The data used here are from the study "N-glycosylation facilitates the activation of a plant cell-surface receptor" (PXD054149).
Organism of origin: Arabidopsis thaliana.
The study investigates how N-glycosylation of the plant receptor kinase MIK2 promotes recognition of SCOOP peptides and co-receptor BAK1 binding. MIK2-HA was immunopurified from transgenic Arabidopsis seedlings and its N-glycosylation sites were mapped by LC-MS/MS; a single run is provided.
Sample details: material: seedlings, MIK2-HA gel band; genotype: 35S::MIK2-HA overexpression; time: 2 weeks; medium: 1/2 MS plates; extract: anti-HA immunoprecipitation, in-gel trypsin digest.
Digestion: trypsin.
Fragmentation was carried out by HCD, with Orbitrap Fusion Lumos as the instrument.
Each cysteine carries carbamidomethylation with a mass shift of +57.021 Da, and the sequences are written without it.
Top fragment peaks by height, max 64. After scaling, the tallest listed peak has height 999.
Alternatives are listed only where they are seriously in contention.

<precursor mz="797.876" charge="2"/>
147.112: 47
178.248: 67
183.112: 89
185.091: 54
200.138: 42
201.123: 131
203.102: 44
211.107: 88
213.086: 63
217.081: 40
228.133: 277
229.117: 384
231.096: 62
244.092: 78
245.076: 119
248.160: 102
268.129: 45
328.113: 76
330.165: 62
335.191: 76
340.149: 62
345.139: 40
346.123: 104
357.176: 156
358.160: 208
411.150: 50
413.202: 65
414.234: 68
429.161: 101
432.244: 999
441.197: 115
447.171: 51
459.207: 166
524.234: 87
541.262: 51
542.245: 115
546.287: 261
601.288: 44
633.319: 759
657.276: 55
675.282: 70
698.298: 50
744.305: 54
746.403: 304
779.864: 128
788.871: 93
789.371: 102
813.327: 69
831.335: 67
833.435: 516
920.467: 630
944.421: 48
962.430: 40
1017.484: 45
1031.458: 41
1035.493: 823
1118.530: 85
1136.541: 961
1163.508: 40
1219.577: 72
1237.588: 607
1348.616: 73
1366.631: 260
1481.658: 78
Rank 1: LN(deam)ETTDSSISNPSTK
Match probability: 98%
Modifications: deamidation on N2 | Chemical formula: C64H107N17O30 | Bond coverage: 14 of 14 | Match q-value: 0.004
Peak identities: 147.112 -> y1, 185.091 -> int(PS), 201.123 -> a2, 203.102 -> int(TT), 211.107 -> b2-H2O, 213.086 -> int(ET-H2O), 217.081 -> int(TD), 229.117 -> b2, 231.096 -> int(ET), 245.076 -> int(N(deam)E), 248.160 -> y2, 328.113 -> int(N(deam)ET-H2O), 330.165 -> a3, 335.191 -> y3, 340.149 -> b3-H2O, 346.123 -> int(N(deam)ET), 358.160 -> b3, 414.234 -> y4-H2O, 432.244 -> y4, 441.197 -> b4-H2O, 447.171 -> int(N(deam)ETT), 459.207 -> b4, 542.245 -> b5-H2O, 546.287 -> y5, 633.319 -> y6, 657.276 -> b6-H2O, 675.282 -> b6, 744.305 -> b7-H2O, 746.403 -> y7, 788.871 -> precursor-H2O²⁺, 789.371 -> precursor-H2O²⁺ isotope, 831.335 -> b8-H2O, 833.435 -> y8, 920.467 -> y9, 944.421 -> b9-H2O, 962.430 -> b9, 1017.484 -> y10-H2O, 1031.458 -> b10-H2O, 1035.493 -> y10, 1118.530 -> y11-H2O, 1136.541 -> y11, 1163.508 -> b11, 1219.577 -> y12-H2O, 1237.588 -> y12, 1348.616 -> y13-H2O, 1366.631 -> y13, 1481.658 -> y14